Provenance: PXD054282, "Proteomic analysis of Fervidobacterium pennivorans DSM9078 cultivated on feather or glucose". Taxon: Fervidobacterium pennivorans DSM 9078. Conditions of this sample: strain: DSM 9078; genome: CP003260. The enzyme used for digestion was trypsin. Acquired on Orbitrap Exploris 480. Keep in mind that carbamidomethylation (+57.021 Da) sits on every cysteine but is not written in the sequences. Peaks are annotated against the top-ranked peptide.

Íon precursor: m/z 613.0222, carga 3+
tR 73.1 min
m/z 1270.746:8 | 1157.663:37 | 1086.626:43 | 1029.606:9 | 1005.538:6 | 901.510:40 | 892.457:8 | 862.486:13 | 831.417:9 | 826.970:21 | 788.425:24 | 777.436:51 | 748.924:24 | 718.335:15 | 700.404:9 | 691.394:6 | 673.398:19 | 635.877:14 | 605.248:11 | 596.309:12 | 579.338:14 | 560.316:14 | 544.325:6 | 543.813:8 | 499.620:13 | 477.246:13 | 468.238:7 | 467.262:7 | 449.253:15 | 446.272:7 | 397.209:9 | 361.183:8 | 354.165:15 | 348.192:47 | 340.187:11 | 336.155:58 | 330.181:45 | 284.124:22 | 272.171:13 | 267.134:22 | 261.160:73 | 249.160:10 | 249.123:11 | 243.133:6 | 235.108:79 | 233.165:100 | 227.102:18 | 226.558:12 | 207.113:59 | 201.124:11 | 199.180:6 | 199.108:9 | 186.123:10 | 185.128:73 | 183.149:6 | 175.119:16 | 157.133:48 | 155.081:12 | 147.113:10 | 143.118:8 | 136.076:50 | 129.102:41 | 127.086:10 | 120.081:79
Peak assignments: {"185.128": "b2", "777.436": "y15^2+", "157.133": "a2", "1086.626": "y10", "901.510": "y8", "1157.663": "y11", "788.425": "y7", "748.924": "y14^2+", "284.124": "int GPE", "826.970": "y16^2+", "673.398": "y6", "175.119": "y1", "579.338": "y11^2+", "560.316": "y5", "635.877": "y12^2+", "862.486": "y17^2+", "340.187": "int PEL", "1029.606": "y9", "700.404": "y13^2+", "397.209": "int GPEL", "543.813": "y10^2+", "1270.746": "y12", "446.272": "y4", "691.394": "y13-H2O^2+"}
Peptide matches:
1. LAVGPELAGKLDINASIR - 99%
Mods: none; Elemental formula: C81H141N23O25; Precursor mass error: -1.2 ppm; Intensity explained: 36%; Bonds covered: 15 of 17; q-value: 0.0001; Protein match: Fructose-1,6-bisphosphatase (Ferpe_1596, H9UDR2); Location: 125-142; Organism: Fervidobacterium pennivorans